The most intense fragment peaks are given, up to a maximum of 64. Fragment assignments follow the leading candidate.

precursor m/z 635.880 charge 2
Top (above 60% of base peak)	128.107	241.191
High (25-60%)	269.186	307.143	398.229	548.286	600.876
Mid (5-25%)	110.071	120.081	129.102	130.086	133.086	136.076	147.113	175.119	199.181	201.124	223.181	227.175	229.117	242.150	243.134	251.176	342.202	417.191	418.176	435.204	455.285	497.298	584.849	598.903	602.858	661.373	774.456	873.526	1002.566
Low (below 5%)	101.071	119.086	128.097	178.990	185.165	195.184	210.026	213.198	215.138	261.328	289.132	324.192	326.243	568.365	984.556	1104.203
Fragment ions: y1 at 147.113; y2 at 307.143; y3 at 435.204; y4 at 548.286; y5 at 661.373; y6 at 774.456; y7 at 873.526; y8 at 1002.566; b2 at 269.186; b3 at 398.229; b4 at 497.298; y1-H2O at 129.102; y1-NH3 at 130.086; y2-H2O at 289.132; y3-H2O at 417.191; y3-NH3 at 418.176; y8-H2O at 984.556; b2-H2O at 251.176; a1 at 128.107; a2 at 241.191; internal II-CO at 199.181; internal EV-CO at 201.124; internal LE-CO at 215.138; internal II at 227.175; internal EV at 229.117; internal LQ at 242.150; internal LE at 243.134; internal LEV-H2O at 324.192; internal VII at 326.243; internal LEV at 342.202; internal LEVI at 455.285; imm(Q) at 101.071
ID: (+42.01)-LLEVIILQC(+57.02)K - good
PTMs: acetylation on the N-terminus and carbamidomethylation on C9; Elemental formula: C58H103N13O16S; Theoretical neutral mass: 1269.7366 Da; Matched intensity: 78%; Cleavages seen: 8 of 9; Order taken from the database: L1-L2

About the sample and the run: The biological source of the sample is Homo sapiens. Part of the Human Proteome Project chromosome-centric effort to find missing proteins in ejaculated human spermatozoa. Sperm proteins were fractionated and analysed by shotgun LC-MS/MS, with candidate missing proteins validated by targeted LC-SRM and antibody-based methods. Protein cleavage by trypsin. The data were collected using HCD fragmentation.